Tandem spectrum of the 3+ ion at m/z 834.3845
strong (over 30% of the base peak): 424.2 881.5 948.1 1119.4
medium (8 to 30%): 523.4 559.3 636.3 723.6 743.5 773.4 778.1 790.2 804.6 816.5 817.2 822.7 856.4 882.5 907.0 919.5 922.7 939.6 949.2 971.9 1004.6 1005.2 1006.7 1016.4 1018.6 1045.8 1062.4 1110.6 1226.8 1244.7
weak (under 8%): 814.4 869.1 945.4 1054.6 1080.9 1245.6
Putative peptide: NAGVDMTTPEPIEQAC[Carbamidomethyl]EVFEQK[Label:13C(6)15N(2)]
Estimated confidence: high
Modifications: carbamidomethylation on C16 and a heavy SILAC label on K22
Chemical formula: C99[13C]6H165N25[15N]2O39S2
Calculated mass: 2500.1341 Da
Cleavages seen: 10 of 21
Source protein: Oligopeptidase F (NWMN_0870, A0A0H3KBV6)
Protein positions: 571-592
Annotated peaks: 559.3: y4, 743.5: y12(2+), 773.4: b8-NH3, 778.1: b15(2+), 790.2: b8, 856.4: y14(2+), 907.0: y15(2+), 922.7: b17(2+), 971.9: b18(2+), 1016.4: b10, 1018.6: y8, 1045.8: b19(2+), 1080.9: y18(2+), 1226.8: b12

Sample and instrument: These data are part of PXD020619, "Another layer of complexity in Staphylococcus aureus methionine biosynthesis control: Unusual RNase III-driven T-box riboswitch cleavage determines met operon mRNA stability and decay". The specimen is from Staphylococcus aureus subsp. aureus str. Newman. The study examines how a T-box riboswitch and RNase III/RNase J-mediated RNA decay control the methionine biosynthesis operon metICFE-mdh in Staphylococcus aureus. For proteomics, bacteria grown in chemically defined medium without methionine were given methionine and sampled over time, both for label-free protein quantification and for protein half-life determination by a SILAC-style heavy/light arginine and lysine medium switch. Digestion protease: trypsin. Fragmented by CID. Fragment tolerance: 0.5 m/z.